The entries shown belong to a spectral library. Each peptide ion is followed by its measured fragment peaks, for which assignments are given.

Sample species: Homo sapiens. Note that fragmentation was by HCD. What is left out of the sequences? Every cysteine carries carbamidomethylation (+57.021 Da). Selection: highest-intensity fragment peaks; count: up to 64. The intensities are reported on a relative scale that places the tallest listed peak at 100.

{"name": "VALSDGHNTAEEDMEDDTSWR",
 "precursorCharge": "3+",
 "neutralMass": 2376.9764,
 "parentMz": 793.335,
 "mz": [171.11, 175.12, 219.08, 228.13, 241.08, 245.08, 247.07, 261.09, 284.20, 344.17, 356.11, 361.20, 397.15, 448.23, 510.23, 524.25, 548.26, 549.28, 585.24, 612.24, 664.30, 670.29, 680.34, 683.27, 725.31, 779.33, 795.20, 796.37, 812.32, 825.33, 877.41, 890.36, 895.43, 908.37, 925.41, 941.37, 947.38, 948.45, 966.46, 988.40, 1039.41, 1039.89, 1047.91, 1056.38, 1059.44, 1086.93, 1095.51, 1095.94, 1096.48, 1104.44, 1139.95, 1154.44, 1169.47, 1174.46, 1224.55, 1261.49, 1262.48, 1283.49, 1339.58, 1412.53, 1413.51, 1483.56, 1584.61, 1698.67],
 "ab": [46, 21, 11, 19, 6, 7, 6, 7, 10, 6, 9, 16, 7, 24, 8, 8, 12, 57, 9, 7, 55, 18, 7, 8, 7, 100, 7, 11, 10, 19, 8, 18, 8, 96, 10, 8, 6, 7, 21, 16, 54, 7, 11, 21, 10, 8, 24, 13, 16, 17, 14, 43, 18, 10, 10, 38, 12, 26, 26, 16, 11, 10, 8, 6],
 "ion": ["b_2", "y_1", "DM-CO internal", "", "", "ED internal", "DM internal", "ME internal", "b_3", "y_2-NH3", "", "y_2", "SDGH internal", "y_3", "", "", "b_11^2", "y_4", "", "", "y_5", "b_13^2", "b_7", "", "", "y_6", "", "", "", "", "b_9-H2O", "y_7-H2O", "b_9", "y_7", "", "", "", "b_10-H2O", "b_10", "", "y_8", "", "y_18^2", "", "", "", "b_11", "y_19-NH3^2", "", "y_19^2", "y_20^2", "y_9", "", "", "b_12", "", "", "y_10", "b_13", "y_11", "", "y_12", "y_13", "y_14"]}
Chance of being right: 99%

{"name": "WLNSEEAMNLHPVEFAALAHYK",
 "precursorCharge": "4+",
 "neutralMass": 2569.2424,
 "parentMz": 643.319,
 "mz": [120.08, 129.10, 130.07, 132.08, 136.08, 143.12, 147.11, 159.09, 169.13, 170.06, 173.13, 174.09, 183.11, 187.09, 187.11, 189.09, 197.13, 200.14, 201.12, 202.08, 209.10, 217.08, 219.15, 227.15, 228.13, 229.12, 234.14, 245.08, 247.14, 251.15, 255.15, 272.18, 283.14, 300.17, 301.13, 310.18, 317.13, 344.15, 351.70, 422.67, 422.72, 447.24, 518.28, 612.20, 631.36, 679.87, 683.36, 691.86, 702.40, 730.41, 773.43, 806.43, 851.44, 870.95, 892.43, 906.96, 971.49, 1036.02, 1041.56, 1245.66, 1638.33, 2098.49, 2153.66, 2507.50],
 "ab": [54, 11, 30, 11, 12, 7, 10, 82, 7, 25, 10, 21, 9, 19, 7, 11, 7, 36, 90, 27, 9, 23, 25, 9, 11, 13, 10, 8, 10, 9, 97, 100, 24, 42, 9, 40, 8, 23, 8, 37, 10, 34, 52, 8, 35, 20, 8, 10, 42, 7, 20, 8, 29, 21, 10, 21, 8, 9, 17, 46, 7, 8, 8, 8],
 "ion": ["Imm-F", "y_1-H2O", "", "", "Imm-Y", "", "y_1", "Imm-W", "PV-CO internal", "", "", "NS-CO internal", "", "", "", "SE-CO internal", "PV internal", "", "VE-CO internal", "NS internal", "AH internal", "SE internal", "", "", "LN internal", "VE internal", "", "", "", "LH internal", "", "a_2", "", "b_2", "HY internal", "y_2", "AMN internal", "", "y_6^2", "", "", "y_3", "y_4", "", "y_5", "", "y_12-NH3^2", "y_12^2", "y_6", "", "y_7", "", "", "y_15^2", "", "", "", "", "", "y_11", "", "", "", ""]}
Chance of being right: 99%

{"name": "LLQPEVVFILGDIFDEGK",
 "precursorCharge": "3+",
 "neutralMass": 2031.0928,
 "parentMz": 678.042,
 "mz": [120.07, 120.08, 129.10, 133.09, 177.11, 186.12, 199.11, 199.18, 201.12, 204.13, 227.10, 227.18, 233.16, 242.15, 247.14, 261.16, 263.10, 286.14, 315.17, 326.17, 333.18, 338.13, 355.23, 360.23, 371.23, 374.24, 397.24, 409.21, 425.24, 433.21, 436.22, 437.20, 439.25, 448.20, 452.16, 473.24, 530.22, 536.27, 538.33, 544.31, 553.30, 572.30, 595.27, 601.37, 651.41, 657.39, 666.38, 680.40, 685.39, 700.36, 708.35, 779.47, 798.48, 813.46, 815.50, 823.37, 824.39, 880.40, 912.56, 926.53, 993.49, 1039.62, 1107.58, 1253.64],
 "ab": [3, 65, 7, 25, 6, 3, 3, 23, 3, 17, 20, 13, 12, 3, 3, 10, 4, 12, 19, 32, 23, 4, 11, 6, 3, 3, 3, 3, 23, 3, 3, 7, 3, 24, 3, 3, 3, 11, 6, 3, 3, 16, 35, 3, 8, 3, 3, 17, 18, 3, 26, 23, 14, 8, 3, 21, 8, 100, 3, 27, 35, 7, 3, 4],
 "ion": ["", "Imm-F", "y_1-H2O", "", "", "y_2-H2O", "PE-CO internal", "a_2", "", "y_2", "PE internal", "b_2", "FI-CO internal", "LQ internal", "VF internal", "FI internal", "FD internal", "LGD internal", "y_3-H2O", "PEV internal", "y_3", "", "b_3", "VFI internal", "", "FIL internal", "", "", "PEVV internal", "GDIF internal", "", "", "", "y_4", "", "", "", "", "", "", "", "PEVVF internal", "y_5", "", "", "", "", "b_6", "PEVVFI internal", "", "y_6", "b_7", "", "", "", "y_7", "", "y_8", "", "b_8", "y_9", "b_9", "", "y_11"]}
Chance of being right: 99%